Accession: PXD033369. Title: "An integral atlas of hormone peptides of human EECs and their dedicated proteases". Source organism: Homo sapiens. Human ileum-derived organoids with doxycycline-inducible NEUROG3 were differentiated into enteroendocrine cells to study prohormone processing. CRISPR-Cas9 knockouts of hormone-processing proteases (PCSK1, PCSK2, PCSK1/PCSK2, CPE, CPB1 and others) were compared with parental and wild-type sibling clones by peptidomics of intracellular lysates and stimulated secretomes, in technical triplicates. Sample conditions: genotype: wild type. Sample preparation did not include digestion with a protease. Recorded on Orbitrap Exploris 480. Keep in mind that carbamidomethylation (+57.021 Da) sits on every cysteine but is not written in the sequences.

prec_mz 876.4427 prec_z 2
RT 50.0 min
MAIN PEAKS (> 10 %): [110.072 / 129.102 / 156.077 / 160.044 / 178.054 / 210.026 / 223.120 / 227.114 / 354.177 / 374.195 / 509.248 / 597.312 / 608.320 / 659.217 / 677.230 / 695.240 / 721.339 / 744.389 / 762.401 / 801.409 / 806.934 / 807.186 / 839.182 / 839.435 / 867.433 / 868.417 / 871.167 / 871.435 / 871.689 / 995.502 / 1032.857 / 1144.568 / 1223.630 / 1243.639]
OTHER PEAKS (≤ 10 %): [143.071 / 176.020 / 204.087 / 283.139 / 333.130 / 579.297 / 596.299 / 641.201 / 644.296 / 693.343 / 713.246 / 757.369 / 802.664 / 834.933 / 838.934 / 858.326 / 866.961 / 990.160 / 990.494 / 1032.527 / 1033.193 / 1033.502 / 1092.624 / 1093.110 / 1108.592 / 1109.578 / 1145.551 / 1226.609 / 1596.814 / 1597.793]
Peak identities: 509.25 (y5+), 867.43 (parent-H2O++), 1243.64 (b11+), 156.08 (y1+), 227.11 (y2+), 608.32 (y6+), 1223.63 (y11+), 995.50 (y9+), 110.07 (imm. H), 1144.57 (b10+), 354.18 (int. PGQA), 644.30 (b6+), 1108.59 (y10+), 1596.81 (b15+), 283.14 (int. PGQ), 757.37 (b7+), 1226.61 (b11-NH3+)
First choice: EGQTLDLKCVVPGQAH, probability 90%
Elemental formula: C74H122N22O25S
Calculated monoisotopic mass: 1750.8672 Da
Precursor error: +2.1 ppm
Share of listed intensity explained: 38%
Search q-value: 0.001
Protein: Basement membrane-specific heparan sulfate proteoglycan core protein (HSPG2, P98160)
Species: Homo sapiens
Precursor neutral mass: 1750.871 Da